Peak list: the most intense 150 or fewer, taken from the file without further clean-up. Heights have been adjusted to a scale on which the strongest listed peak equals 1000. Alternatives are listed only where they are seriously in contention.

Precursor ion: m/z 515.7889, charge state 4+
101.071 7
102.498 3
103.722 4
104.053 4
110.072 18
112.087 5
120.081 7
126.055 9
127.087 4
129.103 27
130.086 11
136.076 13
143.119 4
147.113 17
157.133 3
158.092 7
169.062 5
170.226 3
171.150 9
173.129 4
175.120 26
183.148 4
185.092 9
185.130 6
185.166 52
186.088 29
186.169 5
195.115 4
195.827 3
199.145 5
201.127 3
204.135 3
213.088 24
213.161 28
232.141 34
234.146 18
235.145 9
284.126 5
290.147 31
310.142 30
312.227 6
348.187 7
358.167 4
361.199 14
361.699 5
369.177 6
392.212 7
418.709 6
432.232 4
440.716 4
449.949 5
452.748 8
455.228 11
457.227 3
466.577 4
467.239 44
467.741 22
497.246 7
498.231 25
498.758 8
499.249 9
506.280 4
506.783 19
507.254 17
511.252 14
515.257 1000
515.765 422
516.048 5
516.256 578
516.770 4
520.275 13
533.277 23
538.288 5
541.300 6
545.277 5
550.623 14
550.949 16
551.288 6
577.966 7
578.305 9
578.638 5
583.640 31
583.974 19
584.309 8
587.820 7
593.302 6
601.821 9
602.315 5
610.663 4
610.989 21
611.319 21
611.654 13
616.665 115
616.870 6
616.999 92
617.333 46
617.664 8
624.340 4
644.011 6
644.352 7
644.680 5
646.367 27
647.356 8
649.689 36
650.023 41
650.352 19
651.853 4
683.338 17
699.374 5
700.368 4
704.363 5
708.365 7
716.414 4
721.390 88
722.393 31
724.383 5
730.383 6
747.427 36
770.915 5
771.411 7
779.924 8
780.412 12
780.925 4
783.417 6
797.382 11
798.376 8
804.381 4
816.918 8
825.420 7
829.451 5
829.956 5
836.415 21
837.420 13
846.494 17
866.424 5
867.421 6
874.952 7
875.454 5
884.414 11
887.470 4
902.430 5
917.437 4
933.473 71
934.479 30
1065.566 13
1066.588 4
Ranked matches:
1. IVVVGPREELANHLKDDR, probability 99%
Calculated monoisotopic mass: 2059.1174 Da
Precursor error: +4.4 ppm
Explained intensity: 58%
Bonds covered: 11 of 17
Protein match: MobA-like NTP transferase domain-containing protein (SAMN02745219_00759, A0A1M6CUV4)
Location: 52-69
Observed mass: 2059.126 Da
Residues the ladder does not order: G5-P6, R7-E9, L10-N12, K15-D16
Marked peaks: 110.072 imm. H | 112.087 imm. R-NH3 | 158.092 y1-NH3 | 175.120 y1 | 185.166 a2 | 186.169 a2 13C | 213.161 b2 | 290.147 y2 | 312.227 b3 | 361.199 y9(3+) | 392.212 y6(2+) | 440.716 y7-NH3(2+) | 499.249 y12(3+) | 515.257 y4-H2O | 516.256 y4-H2O 13C | 533.277 y4 | 541.300 y9(2+) | 550.623 y14(3+) | 583.640 y15(3+) | 583.974 y15(3+) 13C | 584.309 y15(3+) 13C2 | 616.665 y16(3+) | 616.999 y16(3+) 13C | 617.333 y16(3+) 13C2 | 617.664 y16(3+) 13C3 | 646.367 y5 | 649.689 y17(3+) | 650.023 y17(3+) 13C | 650.352 y17(3+) 13C2 | 699.374 b13-NH3(2+) | 783.417 y6 | 816.918 y14-NH3(2+) | 825.420 y14(2+) | 874.952 y15(2+) | 875.454 y15(2+) 13C

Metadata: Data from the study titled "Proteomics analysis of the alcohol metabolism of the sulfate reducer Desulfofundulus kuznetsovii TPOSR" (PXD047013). Source species: Desulfofundulus sp. TPOSR. Sample conditions: strain: TPOSR (DSM 110707); genome: GCF_011393055.1; material: cells; treatment: lactate (20 mM) as electron donor; time: mid-exponential phase. Digestion: trypsin. Peptides were fragmented with HCD and the spectra were recorded on Orbitrap Exploris 480.